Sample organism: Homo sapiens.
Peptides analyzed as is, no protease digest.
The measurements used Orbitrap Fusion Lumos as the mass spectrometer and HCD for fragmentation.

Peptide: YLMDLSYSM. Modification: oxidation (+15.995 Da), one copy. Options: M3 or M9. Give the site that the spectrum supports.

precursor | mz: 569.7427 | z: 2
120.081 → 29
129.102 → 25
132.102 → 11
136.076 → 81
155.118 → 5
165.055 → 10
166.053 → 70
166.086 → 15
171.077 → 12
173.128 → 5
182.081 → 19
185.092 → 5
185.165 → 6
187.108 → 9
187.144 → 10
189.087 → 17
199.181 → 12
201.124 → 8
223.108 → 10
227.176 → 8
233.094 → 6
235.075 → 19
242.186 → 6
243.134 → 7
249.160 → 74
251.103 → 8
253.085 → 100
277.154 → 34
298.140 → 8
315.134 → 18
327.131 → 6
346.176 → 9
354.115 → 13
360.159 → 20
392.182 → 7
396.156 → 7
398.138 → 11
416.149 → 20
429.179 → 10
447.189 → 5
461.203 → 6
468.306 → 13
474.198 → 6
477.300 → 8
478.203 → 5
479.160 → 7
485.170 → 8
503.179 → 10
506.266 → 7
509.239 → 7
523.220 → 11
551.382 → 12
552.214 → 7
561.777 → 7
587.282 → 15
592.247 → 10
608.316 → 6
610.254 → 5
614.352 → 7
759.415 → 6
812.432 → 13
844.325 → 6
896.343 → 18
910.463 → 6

The site is M9, and the peptide is written YLMDLSYSM(ox). On the basis of y(1) at 166.053, y(2) at 253.085 and y(3) at 416.149, the site that fits is M9, not M3.

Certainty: 99%
Matched peaks: 166.053 y(1), 253.085 y(2), 416.149 y(3), 503.179 y(4), 277.154 b(2), 523.220 b(4), 189.087 y(2)-CH4SO, 235.075 y(2)-H2O, 398.138 y(3)-H2O, 485.170 y(4)-H2O, 844.325 y(7)-H2O, 249.160 a(2), 173.128 internal-LS-CO, 201.124 internal-LS, 223.108 internal-SY-CO, 251.103 internal-SY, 360.159 internal-LMD, 447.189 internal-MDLS, 136.076 Imm-Y